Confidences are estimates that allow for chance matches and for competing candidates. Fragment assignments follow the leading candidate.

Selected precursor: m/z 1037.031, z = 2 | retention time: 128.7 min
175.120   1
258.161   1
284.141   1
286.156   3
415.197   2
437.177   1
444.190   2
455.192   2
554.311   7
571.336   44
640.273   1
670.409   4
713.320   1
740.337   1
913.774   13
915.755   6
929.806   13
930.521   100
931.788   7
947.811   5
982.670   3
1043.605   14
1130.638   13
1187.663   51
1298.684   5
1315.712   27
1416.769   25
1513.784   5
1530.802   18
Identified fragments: 175.120 -> y1 +R; 571.336 -> y4 +PWL; 670.409 -> y5 +V; 930.521 -> y7 +PY; 1043.605 -> y8 +I; 1130.638 -> y9 +S; 1187.663 -> y10 +G; 1315.712 -> y11 +Q; 1416.769 -> y12 +T; 1530.802 -> y13 +N; 286.156 -> b2 +VW; 415.197 -> b3 +E; 554.311 -> y4-NH3; 1298.684 -> y11-NH3; 1513.784 -> y13-NH3; 640.273 -> b5-NH3; 740.337 -> b6-H2O; 258.161 -> a2; 284.141 -> internal-PW; 444.190 -> internal-WEQ
Match: VWEQNTQGSIPYVPWLR - 99%
Modifications: none | Monoisotopic mass: 2072.0480 Da | Intensity explained: 86% | Cleavages seen: 12 of 16 | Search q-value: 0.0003 | Source protein: Betaine lipid synthase (BTA1, Q6DN05)

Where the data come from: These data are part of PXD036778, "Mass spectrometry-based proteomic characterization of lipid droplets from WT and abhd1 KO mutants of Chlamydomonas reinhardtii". Source organism: Chlamydomonas reinhardtii. Sample details: material: isolated lipid droplets; treatment: nitrogen starvation; genotype: wild type. Proteins were digested with trypsin. Measurements were performed with Q Exactive HF as the instrument.